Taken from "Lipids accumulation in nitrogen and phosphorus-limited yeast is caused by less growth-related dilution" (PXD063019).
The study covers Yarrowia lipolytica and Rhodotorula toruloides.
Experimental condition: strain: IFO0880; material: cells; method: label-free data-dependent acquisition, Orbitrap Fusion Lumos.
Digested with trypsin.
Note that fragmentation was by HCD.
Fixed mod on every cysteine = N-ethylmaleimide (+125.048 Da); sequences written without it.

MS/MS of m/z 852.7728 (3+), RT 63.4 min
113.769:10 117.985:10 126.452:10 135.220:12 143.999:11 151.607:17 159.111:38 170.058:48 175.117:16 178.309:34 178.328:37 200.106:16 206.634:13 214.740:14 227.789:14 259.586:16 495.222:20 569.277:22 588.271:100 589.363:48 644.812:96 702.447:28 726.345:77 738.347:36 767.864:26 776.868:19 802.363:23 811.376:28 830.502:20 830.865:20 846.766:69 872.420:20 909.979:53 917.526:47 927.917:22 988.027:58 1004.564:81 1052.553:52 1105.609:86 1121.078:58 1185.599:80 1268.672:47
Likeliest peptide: SVEHERPPQDLYTSSQLSTLLR
Confidence: confident
Other possibilities: none
Mods: none
Bonds covered: 14 of 21
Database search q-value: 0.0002
Residues whose order the peaks leave open: S1-V2, P7-D10, S18-L21
What each peak is: 175.117 [y1], 589.363 [y5], 702.447 [y6], 830.502 [y7], 917.526 [y8], 1004.564 [y9], 1105.609 [y10], 1268.672 [y11], 909.979 [y16(2+)], 988.027 [y17(2+)], 1052.553 [y18(2+)], 1121.078 [y19(2+)], 1185.599 [y20(2+)], 738.347 [b6], 588.271 [b10(2+)], 644.812 [b11(2+)], 726.345 [b12(2+)], 776.868 [b13(2+)], 767.864 [b13-H2O(2+)], 811.376 [b14-H2O(2+)], 159.111 [a2], 846.766 [p-H2O(3+)]